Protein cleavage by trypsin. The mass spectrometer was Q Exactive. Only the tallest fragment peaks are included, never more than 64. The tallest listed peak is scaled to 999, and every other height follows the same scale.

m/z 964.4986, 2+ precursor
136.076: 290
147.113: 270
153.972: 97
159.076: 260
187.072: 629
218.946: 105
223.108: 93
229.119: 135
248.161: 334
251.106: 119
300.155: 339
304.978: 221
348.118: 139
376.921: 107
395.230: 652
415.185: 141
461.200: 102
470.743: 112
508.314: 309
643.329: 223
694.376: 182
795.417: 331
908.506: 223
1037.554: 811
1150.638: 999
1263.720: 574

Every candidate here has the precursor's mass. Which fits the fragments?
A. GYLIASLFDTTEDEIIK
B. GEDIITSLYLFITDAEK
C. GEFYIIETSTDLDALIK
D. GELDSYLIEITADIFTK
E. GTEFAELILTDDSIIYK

D, that is, GELDSYLIEITADIFTK.

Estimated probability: 99%
Marked peaks: 136.076 is imm. Y, 147.113 is y1, 159.076 is a2, 187.072 is b2, 229.119 is internal-LD, 248.161 is y2, 300.155 is b3, 395.230 is y3, 415.185 is b4, 508.314 is y4, 694.376 is y6, 795.417 is y7, 908.506 is y8, 1037.554 is y9, 1150.638 is y10, 1263.720 is y11